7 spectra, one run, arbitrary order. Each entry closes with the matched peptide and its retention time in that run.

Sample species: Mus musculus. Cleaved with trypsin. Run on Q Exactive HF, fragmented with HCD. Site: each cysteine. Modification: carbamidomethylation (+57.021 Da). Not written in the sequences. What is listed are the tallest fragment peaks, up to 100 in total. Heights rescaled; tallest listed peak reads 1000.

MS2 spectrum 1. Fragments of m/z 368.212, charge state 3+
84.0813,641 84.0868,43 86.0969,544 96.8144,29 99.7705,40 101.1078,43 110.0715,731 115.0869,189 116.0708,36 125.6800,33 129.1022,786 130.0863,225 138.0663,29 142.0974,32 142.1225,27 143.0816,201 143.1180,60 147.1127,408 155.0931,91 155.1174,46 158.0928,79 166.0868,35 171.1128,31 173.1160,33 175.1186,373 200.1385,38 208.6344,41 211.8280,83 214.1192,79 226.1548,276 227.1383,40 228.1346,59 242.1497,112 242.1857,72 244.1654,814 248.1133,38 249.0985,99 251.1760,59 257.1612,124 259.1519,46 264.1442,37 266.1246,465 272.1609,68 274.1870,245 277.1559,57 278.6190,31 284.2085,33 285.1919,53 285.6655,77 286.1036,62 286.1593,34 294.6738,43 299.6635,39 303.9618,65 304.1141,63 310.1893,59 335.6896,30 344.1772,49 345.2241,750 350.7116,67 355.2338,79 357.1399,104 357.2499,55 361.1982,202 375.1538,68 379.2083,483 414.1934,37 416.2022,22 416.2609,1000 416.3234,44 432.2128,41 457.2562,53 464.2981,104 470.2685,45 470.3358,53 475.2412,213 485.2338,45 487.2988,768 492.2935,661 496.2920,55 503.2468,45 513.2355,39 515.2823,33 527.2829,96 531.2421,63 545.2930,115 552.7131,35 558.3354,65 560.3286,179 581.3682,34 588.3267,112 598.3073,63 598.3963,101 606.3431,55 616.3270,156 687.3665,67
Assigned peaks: 175.1186: y1, 274.1870: y2, 345.2241: y3, 173.1160: y3^2, 416.2609: y4, 208.6344: y4^2, 487.2988: y5, 558.3354: y6, 242.1857: b2, 545.2930: b5, 616.3270: b6, 687.3665: b7, 158.0928: y1-NH3, 257.1612: y2-NH3, 470.2685: y5-NH3, 527.2829: b5-H2O, 264.1442: b5-H2O^2, 299.6635: b6-H2O^2, 214.1192: int AAA, 242.1497: int AAV, 286.1036: int SDT-H2O, 304.1141: int SDT, 375.1538: int SDTA, 84.0813: immonium K-NH3, 86.0969: immonium L/I, 101.1078: immonium K
Candidate: LKSDTAAAAVR
Match probability: 98%
Elution time: 14.3 minutes

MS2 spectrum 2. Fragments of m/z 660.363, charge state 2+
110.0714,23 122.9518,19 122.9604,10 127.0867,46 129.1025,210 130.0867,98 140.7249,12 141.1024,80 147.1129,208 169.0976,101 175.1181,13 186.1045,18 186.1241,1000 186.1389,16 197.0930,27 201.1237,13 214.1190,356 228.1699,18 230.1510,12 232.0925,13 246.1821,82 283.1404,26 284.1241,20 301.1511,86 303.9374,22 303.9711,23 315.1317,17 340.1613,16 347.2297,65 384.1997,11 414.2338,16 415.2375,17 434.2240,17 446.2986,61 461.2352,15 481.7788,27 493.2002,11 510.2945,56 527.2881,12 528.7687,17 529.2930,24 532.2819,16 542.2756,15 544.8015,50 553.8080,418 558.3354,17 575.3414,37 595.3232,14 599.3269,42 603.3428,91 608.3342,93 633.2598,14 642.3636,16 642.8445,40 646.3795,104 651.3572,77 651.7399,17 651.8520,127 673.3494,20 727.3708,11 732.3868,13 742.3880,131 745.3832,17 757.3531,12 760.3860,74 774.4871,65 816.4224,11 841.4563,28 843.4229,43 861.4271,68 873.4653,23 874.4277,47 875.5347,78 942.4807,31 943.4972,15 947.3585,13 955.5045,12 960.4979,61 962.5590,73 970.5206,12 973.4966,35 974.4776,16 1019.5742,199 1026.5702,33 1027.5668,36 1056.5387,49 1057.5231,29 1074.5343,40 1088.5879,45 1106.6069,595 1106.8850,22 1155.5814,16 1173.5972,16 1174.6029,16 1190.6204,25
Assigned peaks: 147.1129: y1, 246.1821: y2, 347.2297: y3, 446.2986: y4, 575.3414: y5, 646.3795: y6, 962.5590: y9, 481.7788: y9^2, 1019.5742: y10, 510.2945: y10^2, 1106.6069: y11, 553.8080: y11^2, 603.3428: y12^2, 214.1190: b2, 301.1511: b3, 745.3832: b8, 874.4277: b9, 973.4966: b10, 129.1025: y1-H2O, 130.0867: y1-NH3, 228.1699: y2-H2O, 1088.5879: y11-H2O, 544.8015: y11-H2O^2, 197.0930: b2-NH3, 283.1404: b3-H2O, 284.1241: b3-NH3, 340.1613: b4-H2O, 727.3708: b8-H2O, 1056.5387: b11-H2O, 1057.5231: b11-NH3, 528.7687: b11-H2O^2, 186.1241: a2, 651.3572: precursor-H2O^2, 651.8520: precursor-NH3^2, 201.1237: int VT, 230.1510: int TK, 232.0925: int SGS
Candidate: NVSGSTKAEVTVK
Match probability: 99%
Elution time: 15.4 minutes

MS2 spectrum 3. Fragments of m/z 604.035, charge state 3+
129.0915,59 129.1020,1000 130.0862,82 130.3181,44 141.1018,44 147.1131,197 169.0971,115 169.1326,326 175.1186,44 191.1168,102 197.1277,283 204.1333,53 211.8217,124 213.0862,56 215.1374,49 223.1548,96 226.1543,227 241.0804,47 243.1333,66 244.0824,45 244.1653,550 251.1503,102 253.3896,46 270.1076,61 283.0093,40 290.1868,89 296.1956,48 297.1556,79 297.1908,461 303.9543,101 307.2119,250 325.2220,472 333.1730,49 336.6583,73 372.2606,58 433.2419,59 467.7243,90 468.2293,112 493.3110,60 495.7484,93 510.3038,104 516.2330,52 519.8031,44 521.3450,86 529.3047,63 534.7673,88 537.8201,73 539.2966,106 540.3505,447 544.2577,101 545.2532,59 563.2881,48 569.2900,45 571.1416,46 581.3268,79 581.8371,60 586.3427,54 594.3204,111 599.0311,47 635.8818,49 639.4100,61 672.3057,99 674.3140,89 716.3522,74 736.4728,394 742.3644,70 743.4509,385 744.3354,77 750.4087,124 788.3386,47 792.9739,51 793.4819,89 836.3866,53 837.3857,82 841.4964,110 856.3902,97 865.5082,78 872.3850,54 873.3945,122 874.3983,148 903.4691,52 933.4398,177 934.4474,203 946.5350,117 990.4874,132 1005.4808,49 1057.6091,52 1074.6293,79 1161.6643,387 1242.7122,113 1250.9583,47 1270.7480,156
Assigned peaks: 147.1131: y1, 244.1653: y2, 372.2606: y3, 540.3505: y5, 639.4100: y6, 736.4728: y7, 865.5082: y8, 1161.6643: y11, 581.3268: y11^2, 743.4509: y14^2, 792.9739: y15^2, 841.4964: y16^2, 226.1543: b2, 325.2220: b3, 521.3450: b5, 1074.6293: b10, 537.8201: b10^2, 586.3427: b11^2, 1270.7480: b12, 635.8818: b12^2, 129.1020: y1-H2O, 130.0862: y1-NH3, 307.2119: b3-H2O, 1057.6091: b10-NH3, 529.3047: b10-NH3^2, 296.1956: int VPV, 297.1556: int PAQ, 297.1908: int KPA, 493.3110: int PVKPA, 793.4819: y15^2+i
Candidate: KPVPVKPAQEPVPAKPK
Match probability: 99%
Elution time: 16.0 minutes

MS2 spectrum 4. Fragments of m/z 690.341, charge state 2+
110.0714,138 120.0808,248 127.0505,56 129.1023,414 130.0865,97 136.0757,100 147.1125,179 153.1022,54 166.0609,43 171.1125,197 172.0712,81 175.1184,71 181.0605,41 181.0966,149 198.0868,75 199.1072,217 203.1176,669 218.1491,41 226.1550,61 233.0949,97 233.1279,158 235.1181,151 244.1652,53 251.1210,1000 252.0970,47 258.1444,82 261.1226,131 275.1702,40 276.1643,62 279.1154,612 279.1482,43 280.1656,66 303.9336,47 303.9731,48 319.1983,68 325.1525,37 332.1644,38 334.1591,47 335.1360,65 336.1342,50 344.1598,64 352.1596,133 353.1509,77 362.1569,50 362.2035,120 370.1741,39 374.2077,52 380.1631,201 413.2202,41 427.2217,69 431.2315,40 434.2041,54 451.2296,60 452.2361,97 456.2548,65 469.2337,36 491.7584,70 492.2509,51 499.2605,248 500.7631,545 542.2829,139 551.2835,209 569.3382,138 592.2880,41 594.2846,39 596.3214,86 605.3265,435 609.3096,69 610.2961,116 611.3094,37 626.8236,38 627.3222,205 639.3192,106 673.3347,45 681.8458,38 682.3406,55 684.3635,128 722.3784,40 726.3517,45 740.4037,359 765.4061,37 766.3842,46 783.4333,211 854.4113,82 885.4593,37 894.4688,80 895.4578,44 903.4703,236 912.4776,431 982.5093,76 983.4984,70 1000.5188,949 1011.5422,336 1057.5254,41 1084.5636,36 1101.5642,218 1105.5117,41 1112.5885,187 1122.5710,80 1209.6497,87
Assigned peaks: 147.1125: y1, 275.1702: y2, 362.2035: y3, 499.2605: y4, 627.3222: y5, 740.4037: y6, 903.4703: y7, 452.2361: y7^2, 1000.5188: y8, 500.7631: y8^2, 1101.5642: y9, 551.2835: y9^2, 279.1154: b2, 380.1631: b3, 1105.5117: b9, 129.1023: y1-H2O, 130.0865: y1-NH3, 258.1444: y2-NH3, 609.3096: y5-H2O, 610.2961: y5-NH3, 885.4593: y7-H2O, 982.5093: y8-H2O, 983.4984: y8-NH3, 491.7584: y8-H2O^2, 492.2509: y8-NH3^2, 542.2829: y9-H2O^2, 362.1569: b3-H2O, 251.1210: a2, 171.1125: int TP-CO, 181.0966: int TP-H2O, 199.1072: int TP, 233.0949: int MT, 233.1279: int PY-CO, 261.1226: int PY, 374.2077: int PYI, 639.3192: int PYIQH, 726.3517: int PYIQHS, 110.0714: immonium H, 120.0808: immonium F, 136.0757: immonium Y
Candidate: FMTPYIQHSQK
Match probability: 99%
Further peaks fit a co-eluting peptide: GNPTVEVDLHTAK, charge 2, m/z 690.86; its peaks: 172.0712: b2, 218.1491: y2, 319.1983: y3, 370.1741: b4, 456.2548: y4, 569.3382: y5, 684.3635: y6, 783.4333: y7, 912.4776: y8, 1011.5422: y9, 1112.5885: y10, 1209.6497: y11
Elution time: 32.2 minutes

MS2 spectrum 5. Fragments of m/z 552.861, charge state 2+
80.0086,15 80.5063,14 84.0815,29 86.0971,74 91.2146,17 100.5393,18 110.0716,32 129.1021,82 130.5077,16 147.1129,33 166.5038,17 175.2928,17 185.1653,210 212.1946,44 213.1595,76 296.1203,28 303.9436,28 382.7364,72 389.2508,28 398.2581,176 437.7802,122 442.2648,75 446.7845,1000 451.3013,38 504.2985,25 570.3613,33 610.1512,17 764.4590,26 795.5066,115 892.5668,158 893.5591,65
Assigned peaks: 147.1129: y1, 442.2648: y4, 570.3613: y5, 795.5066: y7, 398.2581: y7^2, 892.5668: y8, 446.7845: y8^2, 213.1595: b2, 129.1021: y1-H2O, 437.7802: y8-H2O^2, 389.2508: b4-H2O, 185.1653: a2, 451.3013: int PPKK, 84.0815: immonium K-NH3, 86.0971: immonium L/I
Candidate: VIPPKKPPTK
Match probability: 99%
Elution time: 10.8 minutes

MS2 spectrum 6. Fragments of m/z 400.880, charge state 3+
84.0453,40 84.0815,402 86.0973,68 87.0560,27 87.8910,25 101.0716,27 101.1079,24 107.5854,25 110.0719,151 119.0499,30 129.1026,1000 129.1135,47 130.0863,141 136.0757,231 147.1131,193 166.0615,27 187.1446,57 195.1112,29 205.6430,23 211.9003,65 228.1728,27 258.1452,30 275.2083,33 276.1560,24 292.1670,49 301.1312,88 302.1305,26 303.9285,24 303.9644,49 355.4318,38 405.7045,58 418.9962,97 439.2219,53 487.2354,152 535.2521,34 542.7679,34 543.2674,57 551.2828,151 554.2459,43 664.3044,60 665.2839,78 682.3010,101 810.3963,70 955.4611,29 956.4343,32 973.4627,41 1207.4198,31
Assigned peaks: 147.1131: y1, 276.1560: y2, 439.2219: y3, 554.2459: y4, 682.3010: y5, 810.3963: y6, 405.7045: y6^2, 973.4627: y7, 487.2354: y7^2, 551.2828: y8^2, 228.1728: b2, 129.1026: y1-H2O, 130.0863: y1-NH3, 258.1452: y2-H2O, 665.2839: y5-NH3, 955.4611: y7-H2O, 956.4343: y7-NH3, 542.7679: y8-NH3^2, 535.2521: int YKQD, 84.0453: immonium E-H2O, 84.0815: immonium K-NH3, 101.0716: immonium Q, 101.1079: immonium K, 136.0757: immonium Y
Candidate: VKYKQDYEK
Match probability: 99%
Elution time: 9.3 minutes

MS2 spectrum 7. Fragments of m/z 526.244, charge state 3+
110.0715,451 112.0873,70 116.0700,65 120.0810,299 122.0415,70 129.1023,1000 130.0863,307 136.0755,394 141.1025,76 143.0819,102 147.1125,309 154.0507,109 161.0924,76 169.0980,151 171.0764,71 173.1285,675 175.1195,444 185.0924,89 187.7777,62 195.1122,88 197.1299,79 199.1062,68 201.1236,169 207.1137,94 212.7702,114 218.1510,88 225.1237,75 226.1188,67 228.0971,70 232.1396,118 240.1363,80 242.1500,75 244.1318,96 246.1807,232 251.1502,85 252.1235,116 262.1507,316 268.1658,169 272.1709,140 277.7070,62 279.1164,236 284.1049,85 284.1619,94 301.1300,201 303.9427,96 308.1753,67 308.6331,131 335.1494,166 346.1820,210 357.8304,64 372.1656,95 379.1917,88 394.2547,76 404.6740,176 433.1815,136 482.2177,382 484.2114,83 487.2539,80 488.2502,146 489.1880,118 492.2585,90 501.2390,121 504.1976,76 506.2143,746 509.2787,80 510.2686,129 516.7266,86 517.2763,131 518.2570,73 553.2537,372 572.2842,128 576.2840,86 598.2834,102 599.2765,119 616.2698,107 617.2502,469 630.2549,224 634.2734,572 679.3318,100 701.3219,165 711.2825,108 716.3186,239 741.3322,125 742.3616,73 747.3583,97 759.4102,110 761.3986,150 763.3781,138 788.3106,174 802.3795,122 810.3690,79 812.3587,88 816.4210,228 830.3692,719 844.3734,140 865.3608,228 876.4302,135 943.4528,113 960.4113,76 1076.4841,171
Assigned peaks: 175.1195: y1, 232.1396: y2, 346.1820: y3, 506.2143: y4, 634.2734: y5, 747.3583: y6, 1076.4841: y9, 201.1236: b2, 572.2842: b5, 701.3219: b6, 830.3692: b7, 943.4528: b8, 616.2698: b10^2, 489.1880: y4-NH3, 617.2502: y5-NH3, 812.3587: b7-H2O, 173.1285: a2, 802.3795: a7, 372.1656: int YHA, 110.0715: immonium H, 112.0873: immonium R-NH3, 136.0755: immonium Y
Candidate: TVYHAEEIQCNGR
Match probability: 99%
Elution time: 21.1 minutes